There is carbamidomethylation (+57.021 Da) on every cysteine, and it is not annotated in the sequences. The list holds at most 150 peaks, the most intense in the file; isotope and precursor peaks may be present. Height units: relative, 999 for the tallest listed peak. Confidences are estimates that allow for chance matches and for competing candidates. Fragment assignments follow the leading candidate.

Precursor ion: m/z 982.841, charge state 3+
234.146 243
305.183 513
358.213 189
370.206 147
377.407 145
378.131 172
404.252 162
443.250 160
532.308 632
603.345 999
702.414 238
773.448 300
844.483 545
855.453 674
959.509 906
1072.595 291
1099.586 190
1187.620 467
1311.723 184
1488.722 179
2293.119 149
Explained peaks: [(234.15, "y2 +SK"), (305.18, "y3 +A"), (404.25, "y4 +V"), (532.31, "y6 +GA"), (603.35, "y7 +A"), (702.41, "y8 +V"), (773.45, "y9 +A"), (844.48, "y10 +A"), (959.51, "y11 +D"), (1072.60, "y12 +L"), (1187.62, "y13 +D"), (1488.72, "y16 +DDA"), (443.25, "b4"), (855.45, "b9"), (1099.59, "b11 +PF"), (1311.72, "b13 +IV"), (358.21, "internal-PFI"), (378.13, "internal-FDD")]
Sequence: LSLELGGNAPFIVFDDADLDAAVAGAVASK - high, 99%
Modified residues: none
Chemical formula: C132H208N32O44
Theoretical neutral mass: 2945.5022 Da
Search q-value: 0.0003
Measured neutral mass: 2945.501 Da
Residues whose order the peaks leave open: L1-E4, L5-A9, P10-F11, I12-V13, D15-A17, G25-A26, S29-K30

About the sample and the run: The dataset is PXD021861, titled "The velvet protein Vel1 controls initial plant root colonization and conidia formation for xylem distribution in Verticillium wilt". The sample was obtained from Verticillium dahliae JR2. Conditions of this sample: strain: JR2; material: mycelium; medium: potato dextrose medium; time: 72 h growth; extract: GFP-Trap affinity pull-down. The protein sample was treated with trypsin for digestion. Instrument = Q Exactive HF. Fragment m/z values are singly charged equivalents where a charge could be assigned, and as recorded otherwise.